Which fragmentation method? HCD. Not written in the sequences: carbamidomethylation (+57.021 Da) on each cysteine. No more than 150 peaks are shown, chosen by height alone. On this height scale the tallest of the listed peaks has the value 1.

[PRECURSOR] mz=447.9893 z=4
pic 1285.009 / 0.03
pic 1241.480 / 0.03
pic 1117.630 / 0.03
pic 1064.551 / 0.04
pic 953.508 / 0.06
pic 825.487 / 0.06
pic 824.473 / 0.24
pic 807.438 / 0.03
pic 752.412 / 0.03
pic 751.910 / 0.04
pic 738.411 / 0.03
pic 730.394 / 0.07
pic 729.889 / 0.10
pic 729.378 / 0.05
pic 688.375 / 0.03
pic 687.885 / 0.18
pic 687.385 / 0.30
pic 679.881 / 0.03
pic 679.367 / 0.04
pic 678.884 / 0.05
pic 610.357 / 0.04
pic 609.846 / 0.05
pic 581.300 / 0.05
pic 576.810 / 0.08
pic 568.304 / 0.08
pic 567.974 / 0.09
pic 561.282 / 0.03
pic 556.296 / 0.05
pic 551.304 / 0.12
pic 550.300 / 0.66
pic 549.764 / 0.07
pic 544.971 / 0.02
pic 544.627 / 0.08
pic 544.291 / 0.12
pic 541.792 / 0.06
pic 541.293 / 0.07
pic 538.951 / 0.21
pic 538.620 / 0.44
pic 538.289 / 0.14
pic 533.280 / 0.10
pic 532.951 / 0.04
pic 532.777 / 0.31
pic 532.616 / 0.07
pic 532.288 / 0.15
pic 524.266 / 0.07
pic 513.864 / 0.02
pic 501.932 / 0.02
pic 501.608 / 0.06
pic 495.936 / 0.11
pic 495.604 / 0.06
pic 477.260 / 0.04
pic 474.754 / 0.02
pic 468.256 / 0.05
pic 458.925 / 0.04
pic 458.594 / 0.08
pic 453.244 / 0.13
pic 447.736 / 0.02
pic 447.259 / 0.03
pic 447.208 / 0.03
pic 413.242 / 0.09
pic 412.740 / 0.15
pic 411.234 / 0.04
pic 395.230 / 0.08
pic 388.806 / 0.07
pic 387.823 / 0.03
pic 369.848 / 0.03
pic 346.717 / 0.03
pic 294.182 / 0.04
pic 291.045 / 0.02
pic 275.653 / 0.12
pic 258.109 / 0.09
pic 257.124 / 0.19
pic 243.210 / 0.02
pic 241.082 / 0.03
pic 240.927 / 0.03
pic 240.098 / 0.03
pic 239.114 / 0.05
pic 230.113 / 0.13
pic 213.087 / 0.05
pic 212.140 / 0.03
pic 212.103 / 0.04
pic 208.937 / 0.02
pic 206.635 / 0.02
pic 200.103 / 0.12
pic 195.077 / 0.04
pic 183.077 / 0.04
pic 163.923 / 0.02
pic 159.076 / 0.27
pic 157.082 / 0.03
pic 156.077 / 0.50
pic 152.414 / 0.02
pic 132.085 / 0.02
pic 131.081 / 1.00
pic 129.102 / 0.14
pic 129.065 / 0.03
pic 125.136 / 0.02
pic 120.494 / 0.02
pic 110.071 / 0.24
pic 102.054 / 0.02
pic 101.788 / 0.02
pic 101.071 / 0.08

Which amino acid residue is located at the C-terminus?
H, that is, histidine.

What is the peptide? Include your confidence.
SAQEPARKKQDPPVTH 98%

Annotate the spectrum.
156.077: y1, 257.124: y2, 129.065: y2++, 453.244: y4, 550.300: y5, 275.653: y5++, 687.385: y12++, 458.594: y12+++, 751.910: y13++, 501.608: y13+++, 544.291: y14+++, 567.974: y15+++, 159.076: b2, 239.114: y2-H2O, 532.288: y5-H2O, 131.081: a2, 200.103: internal AQ, 213.087: internal DP, 230.113: internal QE-CO, 240.098: internal QE-H2O, 258.109: internal QE, 294.182: internal PPV, 395.230: internal PPVT, 101.071: imm(Q), 102.054: imm(E), 110.071: imm(H), 132.085: a2 13C, 157.082: y1 13C, 458.925: y12+++ 13C, 544.627: y14+++ 13C, 551.304: y5 13C, 568.304: y15+++ 13C, 687.885: y12++ 13C, 752.412: y13++ 13C

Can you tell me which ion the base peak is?
Identity of m/z 131.081: a2 - the first 2 residues (SA), charge 1+, minus CO.

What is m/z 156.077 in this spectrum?
m/z 156.077 corresponds to y1, i.e. the last residue (H), charge 1+.

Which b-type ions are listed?
b2.

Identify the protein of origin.
DnaJ homolog subfamily B member 1 (DNAJB1, P25685), residues 151 to 166.